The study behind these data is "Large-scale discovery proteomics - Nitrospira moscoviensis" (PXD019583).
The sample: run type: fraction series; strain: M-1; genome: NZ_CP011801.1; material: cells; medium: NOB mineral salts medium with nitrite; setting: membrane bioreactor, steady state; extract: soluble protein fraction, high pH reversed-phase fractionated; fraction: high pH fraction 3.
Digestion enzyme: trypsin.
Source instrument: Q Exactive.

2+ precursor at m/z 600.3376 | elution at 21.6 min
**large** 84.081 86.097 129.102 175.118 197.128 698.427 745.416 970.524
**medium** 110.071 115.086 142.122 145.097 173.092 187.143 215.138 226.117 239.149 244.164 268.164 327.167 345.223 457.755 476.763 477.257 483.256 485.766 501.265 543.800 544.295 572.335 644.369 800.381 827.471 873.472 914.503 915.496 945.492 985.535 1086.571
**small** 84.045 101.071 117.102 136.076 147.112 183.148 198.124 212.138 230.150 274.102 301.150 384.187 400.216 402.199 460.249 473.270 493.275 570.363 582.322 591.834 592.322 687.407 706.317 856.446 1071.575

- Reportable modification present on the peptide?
  Nope.

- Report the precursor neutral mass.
  The expression (m/z − 1.00728) × 2 evaluates to 1198.661 Da.

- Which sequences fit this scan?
  #1 KTPQTALDVAR [confident]

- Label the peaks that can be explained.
  84.045 imm. Q-17, 84.081 imm. K-17, 86.097 imm. L/I, 101.071 imm. Q, 175.118 y1, 212.138 b2-18, 230.150 b2, 301.150 QTA internal, 327.167 TPQ internal, 345.223 y3, 460.249 y4, 476.763 y9-18^2, 477.257 y9-17^2, 485.766 y9^2, 644.369 y6, 745.416 y7, 856.446 y8-17, 873.472 y8, 970.524 y9, 1071.575 y10
Apparently also in the isolation window: ITASEGAGRLPK/2 at m/z 600.34, with 147.112 y1, 215.138 b2, 244.164 y2, 698.427 y7, 827.471 y8, 914.503 y9, 985.535 y10